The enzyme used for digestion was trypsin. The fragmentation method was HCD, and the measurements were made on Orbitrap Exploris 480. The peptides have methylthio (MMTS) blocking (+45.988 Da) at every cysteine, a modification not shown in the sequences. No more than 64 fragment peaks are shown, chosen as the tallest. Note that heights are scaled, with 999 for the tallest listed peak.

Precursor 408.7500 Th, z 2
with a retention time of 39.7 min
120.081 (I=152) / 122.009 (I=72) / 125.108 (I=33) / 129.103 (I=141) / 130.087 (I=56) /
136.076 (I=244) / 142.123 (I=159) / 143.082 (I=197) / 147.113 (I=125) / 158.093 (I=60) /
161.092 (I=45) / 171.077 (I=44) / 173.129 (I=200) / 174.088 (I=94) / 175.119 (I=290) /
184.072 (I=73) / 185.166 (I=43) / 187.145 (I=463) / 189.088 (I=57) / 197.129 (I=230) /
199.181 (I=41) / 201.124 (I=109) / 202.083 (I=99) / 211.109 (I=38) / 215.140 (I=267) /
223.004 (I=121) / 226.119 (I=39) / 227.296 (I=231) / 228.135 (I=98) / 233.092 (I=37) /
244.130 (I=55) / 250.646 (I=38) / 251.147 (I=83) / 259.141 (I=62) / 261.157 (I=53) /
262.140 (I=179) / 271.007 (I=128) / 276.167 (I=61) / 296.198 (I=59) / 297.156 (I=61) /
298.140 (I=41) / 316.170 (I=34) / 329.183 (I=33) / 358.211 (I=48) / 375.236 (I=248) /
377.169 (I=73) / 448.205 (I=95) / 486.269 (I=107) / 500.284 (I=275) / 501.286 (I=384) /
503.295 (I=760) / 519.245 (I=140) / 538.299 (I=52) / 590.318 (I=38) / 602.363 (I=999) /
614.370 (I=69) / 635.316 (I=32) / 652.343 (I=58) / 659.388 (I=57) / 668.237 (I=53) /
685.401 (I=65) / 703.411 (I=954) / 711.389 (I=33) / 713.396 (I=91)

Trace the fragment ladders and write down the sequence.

Precursor at m/z 408.7500 and 2+, hence neutral mass 815.485 Da.

In the y series, reading runs from the C-terminus and begins at water plus a proton (19.018):
y1 175.119: +156.101 = R
y2 276.167: +101.048 = T
y3 375.236: +99.069 = V
y4 503.295: +128.059 = Q
y5 602.363: +99.068 = V
y6 703.411: +101.048 = T
Last y -> MH+ (whole peptide): 113.08 = L/I

The matched sequence, ITVQVTR, has a theoretical mass of 815.487 Da. The masses do not tell L from I, so that choice is not read from the ladders.

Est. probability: 99%
Annotated peaks: 175.119 (y1), 276.167 (y2), 375.236 (y3), 503.295 (y4), 602.363 (y5), 703.411 (y6), 215.140 (b2), 158.093 (y1-NH3), 259.141 (y2-NH3), 358.211 (y3-NH3), 486.269 (y4-NH3), 685.401 (y6-H2O), 197.129 (b2-H2O), 296.198 (b3-H2O), 187.145 (a2), 173.129 (internal TV-CO), 201.124 (internal TV), 228.135 (internal VQ), 329.183 (internal TVQ)